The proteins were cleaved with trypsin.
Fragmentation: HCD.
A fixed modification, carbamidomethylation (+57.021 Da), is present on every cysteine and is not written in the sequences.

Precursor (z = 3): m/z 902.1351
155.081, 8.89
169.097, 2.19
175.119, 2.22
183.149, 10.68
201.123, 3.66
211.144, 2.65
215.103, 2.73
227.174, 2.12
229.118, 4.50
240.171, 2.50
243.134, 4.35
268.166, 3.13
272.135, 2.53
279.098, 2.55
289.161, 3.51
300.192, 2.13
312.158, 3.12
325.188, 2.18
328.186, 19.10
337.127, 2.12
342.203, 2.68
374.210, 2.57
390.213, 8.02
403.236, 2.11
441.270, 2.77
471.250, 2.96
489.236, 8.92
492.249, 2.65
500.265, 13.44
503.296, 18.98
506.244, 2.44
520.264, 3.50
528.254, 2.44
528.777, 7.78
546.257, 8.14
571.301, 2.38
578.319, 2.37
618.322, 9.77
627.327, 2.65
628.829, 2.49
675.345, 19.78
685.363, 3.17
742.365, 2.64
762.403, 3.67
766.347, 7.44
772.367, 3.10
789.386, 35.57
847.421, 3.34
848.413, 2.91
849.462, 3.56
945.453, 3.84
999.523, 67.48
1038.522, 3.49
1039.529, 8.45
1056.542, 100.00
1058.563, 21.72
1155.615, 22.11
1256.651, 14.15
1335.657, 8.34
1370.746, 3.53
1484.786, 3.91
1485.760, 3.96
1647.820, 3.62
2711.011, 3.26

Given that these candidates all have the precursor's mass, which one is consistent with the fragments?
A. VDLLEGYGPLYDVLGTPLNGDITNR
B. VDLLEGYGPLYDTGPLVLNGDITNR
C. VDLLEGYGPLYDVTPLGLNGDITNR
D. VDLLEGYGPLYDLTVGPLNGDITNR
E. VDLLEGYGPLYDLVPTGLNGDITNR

VDLLEGYGPLYDLTVGPLNGDITNR, choice D. The number of matched b and y ions is 19 for A, 17 for B, 17 for C, 25 for D and 19 for E.

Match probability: 0.99
Peak labels: 155.081 internal GP, 175.119 y1, 183.149 internal PL-28, 201.123 internal TV, 211.144 internal PL, 215.103 b2, 227.174 internal LL, 229.118 internal DL, 243.134 internal LE, 268.166 internal GPL, 272.135 y2-17, 279.098 internal YD, 289.161 y2, 300.192 a3, 325.188 internal PLN, 328.186 b3, 342.203 internal DLL, 374.210 internal PLY, 390.213 y3, 441.270 b4, 489.236 internal PLYD, 500.265 y9(2+), 503.296 y4, 520.264 y10-17(2+), 528.777 y10(2+), 578.319 y11(2+), 618.322 y5, 627.327 b6, 628.829 y12(2+), 675.345 y6, 685.363 y13(2+), 772.367 y7-17, 789.386 y7, 847.421 b8, 999.523 y9, 1038.522 y10-18, 1039.529 y19(2+), 1056.542 y10, 1155.615 y11, 1256.651 y12, 1335.657 b12, 1484.786 y14, 1647.820 y15